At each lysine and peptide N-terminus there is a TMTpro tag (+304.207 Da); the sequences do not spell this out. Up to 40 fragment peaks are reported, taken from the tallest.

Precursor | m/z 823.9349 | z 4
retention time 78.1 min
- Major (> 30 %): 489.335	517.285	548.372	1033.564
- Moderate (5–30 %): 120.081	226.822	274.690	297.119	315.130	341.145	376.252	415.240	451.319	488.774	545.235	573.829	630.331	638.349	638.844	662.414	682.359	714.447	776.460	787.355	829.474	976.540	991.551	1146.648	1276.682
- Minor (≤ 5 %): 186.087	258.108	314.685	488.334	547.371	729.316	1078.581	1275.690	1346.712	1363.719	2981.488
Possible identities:
1. AIPQDFGIEAGVEGQLSPTSSQNNPK - very strong, 99%
Monoisotopic mass: 3291.7232 Da | Matched intensity: 78% | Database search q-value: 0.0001 | Precursor neutral mass: 3291.710 Da | Order not fixed by the main ion series: P3-Q4, A10-L16, P18-T19, S21-Q22
Matched peaks:
  451.319 y1
  548.372 y2
  274.690 y2++
  662.414 y3
  776.460 y4
  991.551 y6
  1078.581 y7
  1276.682 y9
  638.844 y9++
  1363.719 y10
  682.359 y10++
  376.252 b1
  489.335 b2
  714.447 b4
  829.474 b5
  976.540 b6
  1033.564 b7
  1146.648 b8
  1275.690 b9
  630.331 y9-NH3++
  186.087 int. GQ
  258.108 int. EAG
  297.119 int. EGQ-H2O
  315.130 int. EGQ
  341.145 int. PQD
  545.235 int. PQDFG
  120.081 imm. F

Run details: Proteolysis: trypsin. Instrument | Orbitrap Fusion Lumos.